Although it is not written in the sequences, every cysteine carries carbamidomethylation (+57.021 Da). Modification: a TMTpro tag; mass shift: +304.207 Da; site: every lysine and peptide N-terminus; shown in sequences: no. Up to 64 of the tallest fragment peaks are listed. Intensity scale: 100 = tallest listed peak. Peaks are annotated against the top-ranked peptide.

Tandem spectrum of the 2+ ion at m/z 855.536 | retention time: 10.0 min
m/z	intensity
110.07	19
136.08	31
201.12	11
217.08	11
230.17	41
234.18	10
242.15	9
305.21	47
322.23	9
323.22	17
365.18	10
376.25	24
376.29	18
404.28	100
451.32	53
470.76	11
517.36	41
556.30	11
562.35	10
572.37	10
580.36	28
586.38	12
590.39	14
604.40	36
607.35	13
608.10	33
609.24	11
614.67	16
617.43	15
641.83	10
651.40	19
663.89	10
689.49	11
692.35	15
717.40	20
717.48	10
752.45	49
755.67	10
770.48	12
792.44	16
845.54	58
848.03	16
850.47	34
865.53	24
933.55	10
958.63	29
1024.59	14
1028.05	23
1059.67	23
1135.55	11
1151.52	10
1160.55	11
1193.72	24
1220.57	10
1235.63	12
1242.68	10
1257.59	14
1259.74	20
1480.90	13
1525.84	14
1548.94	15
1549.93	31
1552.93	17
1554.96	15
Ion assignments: 451.32 -> y1 | 580.36 -> y2 | 651.40 -> y3 | 752.45 -> y4 | 865.53 -> y5 | 404.28 -> b1 | 517.36 -> b2 | 604.40 -> b3 | 717.48 -> b4 | 845.54 -> b5 | 958.63 -> b6 | 1059.67 -> b7 | 1259.74 -> b9 | 562.35 -> y2-H2O | 586.38 -> b3-H2O | 376.29 -> a1 | 689.49 -> a4 | 201.12 -> internal IS | 242.15 -> internal LQ | 305.21 -> cleaved tag
ID: VISLQLTAEK
How sure: very strong, 99%
Modifications: only the fixed ones
Molecular formula: C65[13C]14H138N14[15N]4O22
Intensity explained: 46%
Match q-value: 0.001
Observed mass: 1709.057 Da
Order not shown by the fragments: none

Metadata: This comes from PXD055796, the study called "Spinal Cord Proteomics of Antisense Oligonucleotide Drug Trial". The sample was obtained from Homo sapiens. The sample: run type: fraction series; material: spinal cord tissue; extract: high-pH reversed-phase peptide fraction; fraction: 25. Cleaved with trypsin. Fragmentation by HCD; spectra measured on Orbitrap Astral.